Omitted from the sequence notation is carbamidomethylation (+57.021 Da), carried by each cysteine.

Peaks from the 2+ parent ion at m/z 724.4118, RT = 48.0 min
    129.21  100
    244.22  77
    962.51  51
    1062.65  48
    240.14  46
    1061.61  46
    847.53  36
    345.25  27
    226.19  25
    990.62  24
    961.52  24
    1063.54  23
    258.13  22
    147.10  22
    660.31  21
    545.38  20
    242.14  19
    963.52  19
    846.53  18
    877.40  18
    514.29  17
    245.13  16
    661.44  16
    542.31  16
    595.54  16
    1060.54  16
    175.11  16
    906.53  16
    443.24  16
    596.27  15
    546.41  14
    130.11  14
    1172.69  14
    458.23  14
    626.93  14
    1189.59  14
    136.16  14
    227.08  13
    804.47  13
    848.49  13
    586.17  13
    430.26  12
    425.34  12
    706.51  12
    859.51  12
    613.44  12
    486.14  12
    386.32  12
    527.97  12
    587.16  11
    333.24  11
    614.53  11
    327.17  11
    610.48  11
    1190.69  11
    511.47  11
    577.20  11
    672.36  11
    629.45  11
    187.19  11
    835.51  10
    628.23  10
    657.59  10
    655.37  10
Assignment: AGEKGVAYTLLTPK - confident
Modifications: none
Error: +0.6 ppm
Share of listed intensity explained: 54%
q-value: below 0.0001
Source protein: ATP-dependent RNA helicase DDX42 (Ddx42, Q810A7)
Position in protein: 592-605
Neutral mass: 1446.809 Da
Explained peaks: b2 or y1-H2O = 129.21 | y2 = 244.22 | a10 = 962.51 | y10 = 1062.65 | b3-H2O = 240.14 | y3 = 345.25 | y2-H2O = 226.19 | b10 = 990.62 | y10 13C = 1063.54 | b3 = 258.13 | y1 = 147.10 | b9 = 877.40 | a6 = 514.29 | b6 = 542.31 | y8 = 906.53 | b5 = 443.24 | b7-NH3 or y11^2 = 596.27 | y11-H2O = 1172.69 | y4 = 458.23 | Imm-Y = 136.16 | b5-H2O = 425.34 | b9-H2O = 859.51 | b7 = 613.44 | b4 = 386.32 | y6 = 672.36 | y7 = 835.51

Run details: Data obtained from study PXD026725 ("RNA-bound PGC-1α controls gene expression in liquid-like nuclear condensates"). Sample from Mus musculus. The protein sample was treated with trypsin for digestion. Low-resolution MS/MS; allow 0.5 m/z on fragment masses.